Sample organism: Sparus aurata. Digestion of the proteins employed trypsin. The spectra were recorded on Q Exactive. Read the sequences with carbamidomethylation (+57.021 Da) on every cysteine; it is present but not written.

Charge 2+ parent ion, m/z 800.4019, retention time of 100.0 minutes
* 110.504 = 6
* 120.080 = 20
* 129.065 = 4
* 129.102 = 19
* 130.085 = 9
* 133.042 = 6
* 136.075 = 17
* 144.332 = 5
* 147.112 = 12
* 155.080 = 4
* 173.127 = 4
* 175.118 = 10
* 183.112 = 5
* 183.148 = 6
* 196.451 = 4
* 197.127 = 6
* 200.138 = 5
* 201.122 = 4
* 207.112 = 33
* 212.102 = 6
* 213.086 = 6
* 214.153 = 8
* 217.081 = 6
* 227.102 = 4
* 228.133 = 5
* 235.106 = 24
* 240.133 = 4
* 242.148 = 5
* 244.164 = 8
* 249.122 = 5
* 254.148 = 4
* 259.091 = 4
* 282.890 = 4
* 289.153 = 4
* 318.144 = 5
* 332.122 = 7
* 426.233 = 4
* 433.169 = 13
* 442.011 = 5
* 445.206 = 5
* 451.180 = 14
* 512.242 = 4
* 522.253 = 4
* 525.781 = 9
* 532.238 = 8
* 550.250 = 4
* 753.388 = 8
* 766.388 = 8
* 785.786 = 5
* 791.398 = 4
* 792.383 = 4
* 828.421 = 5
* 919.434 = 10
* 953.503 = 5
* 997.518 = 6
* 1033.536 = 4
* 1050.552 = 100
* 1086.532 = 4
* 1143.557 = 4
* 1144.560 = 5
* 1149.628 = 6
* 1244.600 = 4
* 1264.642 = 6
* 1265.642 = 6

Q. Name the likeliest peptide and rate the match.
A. SFTDVPTVQIYSSR, probability 99%

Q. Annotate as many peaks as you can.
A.
imm(F): 120.08
imm(Y): 136.08
internal TV-CO: 173.13
y1: 175.12
internal TV-H2O: 183.11
internal VP: 197.13
internal VQ-CO: 200.14
internal TV: 201.12
a2: 207.11
internal QI-CO: 214.15
internal TD: 217.08
internal VQ: 228.13
b2: 235.11
internal QI: 242.15
internal FT: 249.12
b3-H2O: 318.14
internal PTVQ: 426.23
b4-H2O: 433.17
b4: 451.18
y4: 512.24
a5: 522.25
y9 2+: 525.78
b5-H2O: 532.24
b5: 550.25
y6: 753.39
precursor-H2O 2+: 791.40
y8: 953.50
y9-NH3: 1033.54
y9: 1050.55
y10: 1149.63
y11: 1264.64
y11 13C: 1265.64

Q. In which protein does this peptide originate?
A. Cytoplasmic linker associated protein 2 (CLASP2, A0A671TTR8), residues 303 to 316.

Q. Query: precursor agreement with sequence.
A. Calculated m/z: 800.4043; error: -3.0 ppm.

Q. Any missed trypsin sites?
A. No, none.

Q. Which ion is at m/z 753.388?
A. m/z 753.388 is due to y6, that is, the last 6 residues (QIYSSR), charge 1+.